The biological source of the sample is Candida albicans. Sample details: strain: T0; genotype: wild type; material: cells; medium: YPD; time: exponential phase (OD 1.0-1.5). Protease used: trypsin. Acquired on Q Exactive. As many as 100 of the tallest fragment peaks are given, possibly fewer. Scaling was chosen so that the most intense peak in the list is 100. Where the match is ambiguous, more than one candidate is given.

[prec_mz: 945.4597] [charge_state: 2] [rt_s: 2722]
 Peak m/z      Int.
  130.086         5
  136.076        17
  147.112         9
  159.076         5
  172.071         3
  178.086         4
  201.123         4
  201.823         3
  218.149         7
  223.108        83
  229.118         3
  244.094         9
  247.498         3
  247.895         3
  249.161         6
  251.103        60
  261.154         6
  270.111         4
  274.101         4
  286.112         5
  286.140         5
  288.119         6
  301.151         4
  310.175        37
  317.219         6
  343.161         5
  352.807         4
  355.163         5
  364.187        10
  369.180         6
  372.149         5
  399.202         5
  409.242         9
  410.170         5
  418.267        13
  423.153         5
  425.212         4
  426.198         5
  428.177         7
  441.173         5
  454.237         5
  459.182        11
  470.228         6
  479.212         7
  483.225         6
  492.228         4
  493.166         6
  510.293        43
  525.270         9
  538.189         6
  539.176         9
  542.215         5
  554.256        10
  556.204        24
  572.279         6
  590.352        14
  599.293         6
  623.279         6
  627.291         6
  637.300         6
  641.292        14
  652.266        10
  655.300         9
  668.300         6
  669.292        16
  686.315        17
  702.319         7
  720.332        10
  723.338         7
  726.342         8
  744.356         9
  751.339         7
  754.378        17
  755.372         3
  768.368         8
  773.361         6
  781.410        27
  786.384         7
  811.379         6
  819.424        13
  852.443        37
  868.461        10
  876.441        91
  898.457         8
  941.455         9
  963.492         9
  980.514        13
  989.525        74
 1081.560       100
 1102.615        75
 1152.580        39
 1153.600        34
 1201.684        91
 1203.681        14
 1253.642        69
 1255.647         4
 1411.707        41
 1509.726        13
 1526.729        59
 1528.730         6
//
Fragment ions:
147.112 → y_1 +K
310.175 → y_2 +Y
409.242 → y_3 +V
510.293 → y_4 +T
781.410 → y_6 +D[Carbamidomethyl]V
852.443 → y_7 +A
980.514 → y_8 +Q
1081.560 → y_9 +T
1152.580 → y_10 +A
1253.642 → y_11 +T
1411.707 → y_13 +GT
1526.729 → y_14 +D
251.103 → b_2 +SY
364.187 → b_3 +I
479.212 → b_4 +D
130.086 → y_1-NH3
963.492 → y_8-NH3
1509.726 → y_14-NH3
755.372 → y_14-NH3^2
720.332 → b_7-H2O
223.108 → a_2
159.076 → internal GT
201.123 → internal VT
229.118 → internal ID
244.094 → internal AD[Carbamidomethyl]
274.101 → internal DGT
286.140 → internal IDG
301.151 → internal ATQ
343.161 → internal AD[Carbamidomethyl]V
372.149 → internal QAD[Carbamidomethyl]
136.076 → Imm-Y
ID: SYIDGTTATQAD[Carbamidomethyl]VTVYK
Est. probability: 0.75
Lower-ranked matches: nothing close
Observed mass: 1888.905 Da